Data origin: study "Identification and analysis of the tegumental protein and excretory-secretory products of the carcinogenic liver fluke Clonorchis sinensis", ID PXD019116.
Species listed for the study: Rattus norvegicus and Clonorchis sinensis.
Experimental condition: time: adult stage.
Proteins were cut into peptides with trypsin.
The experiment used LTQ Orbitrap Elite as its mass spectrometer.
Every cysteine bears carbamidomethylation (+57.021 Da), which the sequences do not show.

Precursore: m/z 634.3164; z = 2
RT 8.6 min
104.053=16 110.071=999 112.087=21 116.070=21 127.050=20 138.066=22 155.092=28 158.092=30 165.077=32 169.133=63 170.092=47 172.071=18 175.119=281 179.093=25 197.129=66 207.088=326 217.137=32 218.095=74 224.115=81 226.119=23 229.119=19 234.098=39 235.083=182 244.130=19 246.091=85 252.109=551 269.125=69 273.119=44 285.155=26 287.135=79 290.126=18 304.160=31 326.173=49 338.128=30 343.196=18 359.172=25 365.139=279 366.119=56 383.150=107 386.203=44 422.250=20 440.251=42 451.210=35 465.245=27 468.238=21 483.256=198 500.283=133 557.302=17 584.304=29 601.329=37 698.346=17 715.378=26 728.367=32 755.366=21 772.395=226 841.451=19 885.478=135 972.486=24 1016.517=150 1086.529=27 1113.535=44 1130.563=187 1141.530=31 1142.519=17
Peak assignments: 175.119 (y1); 304.160 (y2); 500.283 (y4); 601.329 (y5); 715.378 (y6); 772.395 (y7); 885.478 (y8); 1016.517 (y9); 1130.563 (y10); 252.109 (b2); 383.150 (b3); 158.092 (y1-NH3); 287.135 (y2-NH3); 386.203 (y3-NH3); 483.256 (y4-NH3); 584.304 (y5-NH3); 698.346 (y6-NH3); 755.366 (y7-NH3); 1113.535 (y10-NH3); 234.098 (b2-H2O); 235.083 (b2-NH3); 365.139 (b3-H2O); 366.119 (b3-NH3); 224.115 (a2); 169.133 (internal PV-CO); 172.071 (internal GN); 197.129 (internal PV); 218.095 (internal NM-CO); 229.119 (internal VE); 246.091 (internal NM); 273.119 (internal GNT); 285.155 (internal IGN); 326.173 (internal PVE); 359.172 (internal NMI); 104.053 (Imm-M); 110.071 (Imm-H); 112.087 (Imm-R-NH3)
Interpretation: HNMIGNTPVER, near certain
Chemical formula: C52H86N18O17S; Monoisotopic mass: 1266.6139 Da; Mass error: +3.4 ppm; Intensity explained: 81%; Cleavages seen: 9 of 10; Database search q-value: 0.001; Neutral mass: 1266.618 Da; Residues the ladder does not order: P8-V9